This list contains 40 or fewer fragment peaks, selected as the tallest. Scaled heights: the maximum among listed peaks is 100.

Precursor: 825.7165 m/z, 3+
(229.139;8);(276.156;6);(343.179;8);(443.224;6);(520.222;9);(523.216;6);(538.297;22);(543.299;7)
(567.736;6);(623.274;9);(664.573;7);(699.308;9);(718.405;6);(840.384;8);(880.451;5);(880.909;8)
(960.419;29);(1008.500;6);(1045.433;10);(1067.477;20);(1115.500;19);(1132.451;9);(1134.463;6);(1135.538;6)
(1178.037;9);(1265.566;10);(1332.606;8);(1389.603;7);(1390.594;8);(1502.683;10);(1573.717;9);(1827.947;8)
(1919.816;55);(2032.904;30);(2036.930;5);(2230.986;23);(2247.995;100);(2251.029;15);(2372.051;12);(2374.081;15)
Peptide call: NLNTLC[Carbamidomethyl]WAIGSISGAMHEEDEK
Chance of being right: 99%
Also possible: none
Mods: carbamidomethylation on C6
Elemental formula: C104H163N29O37S2
Explained intensity: 69%
Bond coverage: 12 of 21
Source protein: Exportin-1 (XPO1, O14980)
Organism: Homo sapiens
Residues whose order the peaks leave open: N1-L2, C6-W7, G10-S11, G14-E18, E19-D20, E21-K22
Peak labels:
  276.156 y2
  443.224 b4
  520.222 y4
  523.216 y9^2
  538.297 b5-H2O
  623.274 y11^2
  699.308 b6-NH3
  960.419 y17^2
  1045.433 y9
  1067.477 y19^2
  1115.500 y20-H2O^2
  1132.451 y10
  1389.603 y13
  1502.683 y14
  1573.717 y15
  1919.816 y17
  2032.904 y18
  2230.986 y20-NH3
  2247.995 y20

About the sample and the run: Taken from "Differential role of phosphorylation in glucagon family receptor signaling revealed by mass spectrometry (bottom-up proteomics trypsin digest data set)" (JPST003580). The sample was sourced from Homo sapiens. Experimental condition: strain: FreeStyle 293-F; material: cells; treatment: vehicle (DMSO); time: 10 min. The enzyme used for digestion was trypsin.